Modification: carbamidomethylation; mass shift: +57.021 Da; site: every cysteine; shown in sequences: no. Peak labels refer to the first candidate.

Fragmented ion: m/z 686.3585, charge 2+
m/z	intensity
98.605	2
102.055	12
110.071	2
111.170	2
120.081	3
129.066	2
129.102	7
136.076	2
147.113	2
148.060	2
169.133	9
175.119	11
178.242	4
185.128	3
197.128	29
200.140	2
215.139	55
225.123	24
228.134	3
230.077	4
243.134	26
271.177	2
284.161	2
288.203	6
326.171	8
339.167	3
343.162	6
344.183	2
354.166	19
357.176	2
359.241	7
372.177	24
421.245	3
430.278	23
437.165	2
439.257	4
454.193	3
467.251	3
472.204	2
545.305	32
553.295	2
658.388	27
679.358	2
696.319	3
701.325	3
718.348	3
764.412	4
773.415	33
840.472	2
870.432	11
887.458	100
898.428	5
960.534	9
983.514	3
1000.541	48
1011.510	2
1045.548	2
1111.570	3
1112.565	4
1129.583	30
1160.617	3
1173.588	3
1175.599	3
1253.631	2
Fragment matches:
175.119	y1+
288.203	y2+
359.241	y3+
430.278	y4+
545.305	y5+
658.388	y6+
773.415	y7+
887.458	y8+
1000.541	y9+
1129.583	y10+
243.134	b2+
372.177	b3+
271.177	y2-NH3+
870.432	y8-NH3+
983.514	y9-NH3+
1111.570	y10-H2O+
1112.565	y10-NH3+
225.123	b2-H2O+
354.166	b3-H2O+
467.251	b4-H2O+
696.319	b6-H2O+
102.055	a1+
215.139	a2+
344.183	a3+
185.128	int(AL)
200.140	int(IN-CO)
228.134	int(IN)
230.077	int(ND)
339.167	int(EIN-H2O)
343.162	int(IND)
357.176	int(EIN)
472.204	int(EIND)
Leading candidate: ELEINDIDAALR
Match confidence: very strong, 99%
Formula: C58H98N16O22 | Precursor error: -1.2 ppm | Cleavages seen: 10 of 11 | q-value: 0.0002 | Residues whose order the peaks leave open: E1-L2

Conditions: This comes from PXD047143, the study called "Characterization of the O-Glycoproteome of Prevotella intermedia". The sample analysed here came from Prevotella intermedia ATCC 25611 = DSM 20706. Experimental condition: strain: ATCC 25611. Digestion of the proteins employed trypsin. For these measurements the instrument was Orbitrap Fusion Lumos and fragmentation was done by HCD.